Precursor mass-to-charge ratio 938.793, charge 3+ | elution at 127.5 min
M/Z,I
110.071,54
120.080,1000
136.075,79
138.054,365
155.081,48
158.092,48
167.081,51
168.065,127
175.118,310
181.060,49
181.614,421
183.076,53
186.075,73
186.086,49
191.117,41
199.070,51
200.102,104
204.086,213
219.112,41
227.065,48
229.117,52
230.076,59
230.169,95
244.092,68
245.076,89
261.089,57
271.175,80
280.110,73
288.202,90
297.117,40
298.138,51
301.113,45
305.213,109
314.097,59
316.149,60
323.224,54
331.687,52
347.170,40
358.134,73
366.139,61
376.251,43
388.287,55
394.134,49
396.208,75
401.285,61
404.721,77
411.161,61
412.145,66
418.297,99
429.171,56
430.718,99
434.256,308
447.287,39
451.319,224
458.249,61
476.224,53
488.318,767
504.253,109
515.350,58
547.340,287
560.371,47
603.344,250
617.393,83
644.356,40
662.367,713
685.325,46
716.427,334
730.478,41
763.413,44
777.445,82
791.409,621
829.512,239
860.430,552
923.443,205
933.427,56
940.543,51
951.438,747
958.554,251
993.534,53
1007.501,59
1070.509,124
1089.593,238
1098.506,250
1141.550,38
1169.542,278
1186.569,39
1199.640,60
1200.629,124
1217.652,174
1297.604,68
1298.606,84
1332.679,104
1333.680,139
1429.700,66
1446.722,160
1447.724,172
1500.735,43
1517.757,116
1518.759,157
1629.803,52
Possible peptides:
  [+304.2071]-ELDEC[+57.0215]FAQANDQMEILDSLIR, 99%
Explained intensity: 70%
Measured neutral mass: 2813.357 Da
Peak identities: y1 (175.118); y2 (288.202); y3 (401.285); y4 (488.318); y5 (603.344); y6 (716.427); y7 (829.512); y8 (958.554); y9 (1089.593); y10 (1217.652); y11 (1332.679); y12 (1446.722); y13 (1517.757); b1 (434.256); b2 (547.340); b3 (662.367); b4 (791.409); b5 (951.438); b6 (1098.506); b7 (1169.542); b8 (1297.604); y1-NH3 (158.092); y2-NH3 (271.175); y8-H2O (940.543); y10-H2O (1199.640); y10-NH3 (1200.629); y12-NH3 (1429.700); y13-NH3 (1500.735); b3-H2O (644.356); b5-H2O (933.427); a4 (763.413); a5 (923.443); a6 (1070.509); a7 (1141.550); int. AN (186.086); int. FA-CO (191.117); int. AQ (200.102); int. FA (219.112); int. DE-H2O (227.065); int. LD (229.117); int. ND (230.076); int. DQ (244.092); int. DE (245.076); int. ME (261.089); int. LDS-H2O (298.138); int. AND (301.113); int. LDS (316.149); int. FAQ (347.170); int. NDQ (358.134); int. QAND (429.171); imm(F) (120.080); cleaved tag (305.213); b8 13C (1298.606); y11 13C (1333.680); y12 13C (1447.724); y13 13C (1518.759)

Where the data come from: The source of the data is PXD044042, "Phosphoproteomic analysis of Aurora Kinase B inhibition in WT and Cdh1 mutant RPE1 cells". The sample under study is from Homo sapiens. Urea lysis, reduction/alkylation, LysC/trypsin digestion, TMT16 labelling, pooling, Fe-NTA phosphopeptide enrichment, StageTip desalting; hrMS2 on Orbitrap Eclipse (flow-through fractionated by basic reverse phase for RTS-SPS-MS3). Cleavage enzyme: trypsin. Instrument: Orbitrap Eclipse (fragmentation by HCD).